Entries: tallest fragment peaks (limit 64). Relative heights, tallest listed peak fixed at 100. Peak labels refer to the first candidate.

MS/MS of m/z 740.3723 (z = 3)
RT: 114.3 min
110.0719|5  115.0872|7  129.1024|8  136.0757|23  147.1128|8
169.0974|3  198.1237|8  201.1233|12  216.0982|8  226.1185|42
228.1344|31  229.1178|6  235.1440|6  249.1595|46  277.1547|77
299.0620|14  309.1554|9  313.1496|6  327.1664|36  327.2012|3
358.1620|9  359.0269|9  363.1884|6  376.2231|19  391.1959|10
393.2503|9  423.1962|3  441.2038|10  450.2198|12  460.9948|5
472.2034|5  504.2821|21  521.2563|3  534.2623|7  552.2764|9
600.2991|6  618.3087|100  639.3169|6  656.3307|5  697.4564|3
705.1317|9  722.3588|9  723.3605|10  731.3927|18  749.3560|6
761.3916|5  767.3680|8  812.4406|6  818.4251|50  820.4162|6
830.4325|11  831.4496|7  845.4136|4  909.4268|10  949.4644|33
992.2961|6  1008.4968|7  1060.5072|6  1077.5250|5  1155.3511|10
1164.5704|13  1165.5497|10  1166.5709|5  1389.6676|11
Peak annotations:
y6: 618.31
b2: 277.15
y8: 818.43
a2: 249.16
int. QP: 226.12
int. PQT: 327.17
y9: 949.46
int. VQ: 228.13
imm(Y): 136.08
b4: 504.28
b3: 376.22
y7: 731.39
int. SL: 201.12
y4: 450.22
b7: 830.43
y13: 1389.67
int. YVQ: 391.20
int. PQT-18: 309.16
int. PQTPQ: 552.28
int. QS: 216.10
y1-18: 129.10
int. QP-28: 198.12
y1: 147.11
int. PQS: 313.15
y6-18: 600.30
y3: 363.19
y10-17: 1060.51
y10: 1077.53
int. PASSE: 472.20
int. PA: 169.10
y5: 521.26
Putative IDs:
- IYVQPQTPQSQMSLPASSEK [0.99]
Precursor mass error: +0.5 ppm | Intensity explained: 73% | Source protein: BRCA2-interacting transcriptional repressor EMSY (EMSY, Q7Z589) | Organism: Homo sapiens | Observed mass: 2218.095 Da

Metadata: Sample origin: Homo sapiens. Sample conditions: strain: HEK293T; material: cells; method: Q Exactive, data-dependent MS/MS. The peptides come from proteins digested with trypsin. Fragmentation mode: HCD.